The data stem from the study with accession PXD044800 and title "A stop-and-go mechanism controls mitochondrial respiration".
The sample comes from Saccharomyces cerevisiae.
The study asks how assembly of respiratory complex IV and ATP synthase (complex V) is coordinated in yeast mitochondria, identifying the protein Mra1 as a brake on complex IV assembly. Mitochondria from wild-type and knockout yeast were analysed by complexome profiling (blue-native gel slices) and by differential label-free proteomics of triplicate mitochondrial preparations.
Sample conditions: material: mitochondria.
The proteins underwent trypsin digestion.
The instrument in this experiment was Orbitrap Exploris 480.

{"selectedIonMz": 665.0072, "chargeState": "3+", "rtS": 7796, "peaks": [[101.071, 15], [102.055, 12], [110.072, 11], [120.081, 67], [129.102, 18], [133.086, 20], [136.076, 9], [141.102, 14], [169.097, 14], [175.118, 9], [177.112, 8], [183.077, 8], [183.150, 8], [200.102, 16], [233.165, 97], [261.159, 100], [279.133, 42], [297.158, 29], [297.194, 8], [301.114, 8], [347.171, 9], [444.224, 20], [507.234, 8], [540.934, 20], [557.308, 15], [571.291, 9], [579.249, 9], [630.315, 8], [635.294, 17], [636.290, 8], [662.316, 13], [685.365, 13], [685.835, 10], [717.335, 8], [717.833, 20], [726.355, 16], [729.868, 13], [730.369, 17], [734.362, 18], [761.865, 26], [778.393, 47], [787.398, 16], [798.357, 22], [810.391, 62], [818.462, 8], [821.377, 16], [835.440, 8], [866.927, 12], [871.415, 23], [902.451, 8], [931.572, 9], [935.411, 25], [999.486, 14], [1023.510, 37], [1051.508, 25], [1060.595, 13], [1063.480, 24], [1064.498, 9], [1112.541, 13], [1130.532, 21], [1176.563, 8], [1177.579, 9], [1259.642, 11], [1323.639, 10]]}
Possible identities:
1) LFLPAQFLQHYQAM(+15.99)NR (99%)
Modifications: oxidation on M14; Precursor mass error: -2.1 ppm; Explained intensity: 67%; From protein: Protein PET122, mitochondrial (PET122, P10355); Protein positions: 95-110; Species: Saccharomyces cerevisiae; Order not shown by the fragments: L1-F2, A13-N15
Fragment matches: 175.118 -> y1; 507.234 -> y4; 635.294 -> y5; 798.357 -> y6; 935.411 -> y7; 1063.480 -> y8; 1176.563 -> y9; 1323.639 -> y10; 662.316 -> y10 2+; 726.355 -> y11 2+; 761.865 -> y12 2+; 810.391 -> y13 2+; 866.927 -> y14 2+; 261.159 -> b2; 571.291 -> y5-CH4SO; 734.362 -> y6-CH4SO; 871.415 -> y7-CH4SO; 630.315 -> y10-CH4SO 2+; 717.833 -> y11-NH3 2+; 729.868 -> y12-CH4SO 2+; 778.393 -> y13-CH4SO 2+; 233.165 -> a2; 141.102 -> PA-CO internal; 169.097 -> PA internal; 200.102 -> AQ internal; 297.158 -> PAQ internal; 347.171 -> AQF internal; 444.224 -> PAQF internal; 557.308 -> PAQFL internal; 685.365 -> PAQFLQ internal; 101.071 -> imm Q; 110.072 -> imm H; 120.081 -> imm F; 136.076 -> imm Y; 730.369 -> y12-CH4SO 2+ M+1